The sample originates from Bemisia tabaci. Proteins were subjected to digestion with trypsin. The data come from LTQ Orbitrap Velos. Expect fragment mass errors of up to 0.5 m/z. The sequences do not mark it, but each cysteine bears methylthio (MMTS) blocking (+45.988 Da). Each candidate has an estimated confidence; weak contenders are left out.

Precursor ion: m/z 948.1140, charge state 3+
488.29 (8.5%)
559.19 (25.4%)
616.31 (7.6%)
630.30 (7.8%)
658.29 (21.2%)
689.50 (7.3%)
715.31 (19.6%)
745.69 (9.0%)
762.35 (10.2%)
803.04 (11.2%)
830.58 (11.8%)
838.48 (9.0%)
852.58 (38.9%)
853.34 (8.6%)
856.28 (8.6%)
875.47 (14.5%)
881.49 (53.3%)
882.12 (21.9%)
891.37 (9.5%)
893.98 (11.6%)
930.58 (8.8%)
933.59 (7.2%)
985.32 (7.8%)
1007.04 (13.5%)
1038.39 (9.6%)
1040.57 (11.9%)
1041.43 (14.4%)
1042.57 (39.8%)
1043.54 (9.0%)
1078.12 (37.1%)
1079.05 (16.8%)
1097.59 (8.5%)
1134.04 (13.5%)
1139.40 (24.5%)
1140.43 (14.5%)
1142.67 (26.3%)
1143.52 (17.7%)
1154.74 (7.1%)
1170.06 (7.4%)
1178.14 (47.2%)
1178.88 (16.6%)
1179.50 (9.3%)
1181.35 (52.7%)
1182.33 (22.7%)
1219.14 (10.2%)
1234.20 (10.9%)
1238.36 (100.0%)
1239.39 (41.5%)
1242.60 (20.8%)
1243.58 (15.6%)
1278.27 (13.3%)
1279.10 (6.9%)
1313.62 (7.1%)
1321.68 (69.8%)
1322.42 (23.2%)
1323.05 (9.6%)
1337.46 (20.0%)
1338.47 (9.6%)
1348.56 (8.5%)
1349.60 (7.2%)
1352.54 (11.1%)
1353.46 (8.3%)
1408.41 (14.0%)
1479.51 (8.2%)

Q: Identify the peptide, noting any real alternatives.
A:
#1 SISAEAEAAESHHGLGGVTFELNEMQK, secure, 99%

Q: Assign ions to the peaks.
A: 488.29 -> b5, 559.19 -> b6, 745.69 -> b15 2+, 762.35 -> y6, 803.04 -> b17 2+, 830.58 -> y15 2+, 852.58 -> b18 2+ or y24 3+, 881.49 -> y25 3+, 891.37 -> y7, 933.59 -> y17-H2O 2+, 1007.04 -> y18 2+, 1038.39 -> y8, 1042.57 -> y19 2+, 1078.12 -> y20 2+, 1097.59 -> b22 2+, 1139.40 -> y9, 1140.43 -> y9 isotope, 1142.67 -> y21 2+, 1154.74 -> b23 2+, 1178.14 -> y22 2+, 1219.14 -> b24 2+, 1238.36 -> y10, 1239.39 -> y10 isotope, 1242.60 -> y23 2+, 1278.27 -> y24 2+, 1321.68 -> y25 2+, 1348.56 -> b26 2+, 1352.54 -> y12, 1353.46 -> y12 isotope

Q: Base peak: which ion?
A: m/z 1238.36 corresponds to y10, i.e. the last 10 residues (VTFELNEMQK), charge 1+.

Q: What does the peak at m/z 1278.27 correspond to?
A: At m/z 1278.27: y24 2+, corresponding to the last 24 residues (AEAEAAESHHGLGGVTFELNEMQK), charge 2+.

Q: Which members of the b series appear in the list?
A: b5, b6, b15, b17, b22, b23, b24 and b26.